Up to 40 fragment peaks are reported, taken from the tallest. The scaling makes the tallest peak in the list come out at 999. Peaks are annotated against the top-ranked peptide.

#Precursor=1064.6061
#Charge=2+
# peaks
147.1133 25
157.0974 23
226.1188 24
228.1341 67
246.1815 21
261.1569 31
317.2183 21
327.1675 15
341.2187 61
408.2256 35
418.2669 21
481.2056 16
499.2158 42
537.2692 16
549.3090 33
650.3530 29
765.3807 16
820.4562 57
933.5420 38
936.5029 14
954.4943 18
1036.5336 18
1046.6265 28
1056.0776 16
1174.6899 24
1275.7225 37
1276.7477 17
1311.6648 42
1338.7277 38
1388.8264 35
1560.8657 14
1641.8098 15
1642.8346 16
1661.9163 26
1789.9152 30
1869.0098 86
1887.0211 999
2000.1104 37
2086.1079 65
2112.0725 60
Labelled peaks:
y1 147.11
y2 246.18
y3 317.22
y4 418.27
y5 549.31
y8 820.46
y9 933.54
y10 1046.63
y11 1174.69
y12 1275.72
y13 1388.83
y15 1560.87
y16 1661.92
y19 1887.02
y20 2000.11
y19-H2O 1869.01
b10-H2O 936.50
p-NH3(2+) 1056.08
internal PGA 226.12
internal PGAT 327.17
internal PGATGD 499.22
Interpretation: KIPGATGDLTQLLSAIMTAVK
Probability: 0.99
Mods: none
Precursor error: +0.2 ppm
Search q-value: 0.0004
Protein: Fructose-1,6-bisphosphatase isozyme 2 (NEMVEDRAFT_v1g172491, A7SNH7)
Observed mass: 2127.198 Da
Stretches of unproven order: P3-A5, G7-D8, S14-I16

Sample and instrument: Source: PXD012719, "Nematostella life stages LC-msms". Sample species: Nematostella vectensis. Peptides were generated by digestion with trypsin. MS instrument: Q Exactive. Where isotope peaks gave a fragment's charge, it was converted to its singly charged m/z.